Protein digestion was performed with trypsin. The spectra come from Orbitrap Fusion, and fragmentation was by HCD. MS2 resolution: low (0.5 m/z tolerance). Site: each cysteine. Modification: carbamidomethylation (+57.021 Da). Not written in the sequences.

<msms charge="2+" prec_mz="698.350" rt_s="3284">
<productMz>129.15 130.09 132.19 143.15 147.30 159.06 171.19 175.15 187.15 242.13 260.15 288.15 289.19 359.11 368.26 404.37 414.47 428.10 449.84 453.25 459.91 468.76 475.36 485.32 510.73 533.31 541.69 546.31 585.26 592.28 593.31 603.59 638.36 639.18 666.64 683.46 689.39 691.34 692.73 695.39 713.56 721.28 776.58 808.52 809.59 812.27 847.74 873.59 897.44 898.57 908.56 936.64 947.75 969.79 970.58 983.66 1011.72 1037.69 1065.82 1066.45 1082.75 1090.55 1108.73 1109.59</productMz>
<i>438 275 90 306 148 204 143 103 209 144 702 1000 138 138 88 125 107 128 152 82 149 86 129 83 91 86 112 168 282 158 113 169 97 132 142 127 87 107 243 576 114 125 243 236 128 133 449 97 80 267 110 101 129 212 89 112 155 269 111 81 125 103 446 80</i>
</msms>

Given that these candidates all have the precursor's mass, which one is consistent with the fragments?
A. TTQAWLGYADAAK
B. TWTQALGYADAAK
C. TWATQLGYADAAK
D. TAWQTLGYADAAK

C. Matched ions (b and y): 9 for A, 9 for B, 13 for C and 9 for D.

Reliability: 99%
Fragment ions: 129.15 = y(1)-H2O+ | 147.30 = y(1)+ | 159.06 = imm W | 260.15 = a(2)+ | 288.15 = b(2)+ | 359.11 = b(3)+ | 404.37 = y(4)+ | 475.36 = y(5)+ | 638.36 = y(6)+ | 683.46 = b(6)-H2O+ | 689.39 = precursor-H2O++ | 695.39 = y(7)+ | 808.52 = y(8)+ | 809.59 = y(8)+ M+1 | 936.64 = y(9)+ | 1037.69 = y(10)+ | 1090.55 = b(10)-NH3+ or y(11)-H2O+ | 1108.73 = y(11)+ | 1109.59 = y(11)+ M+1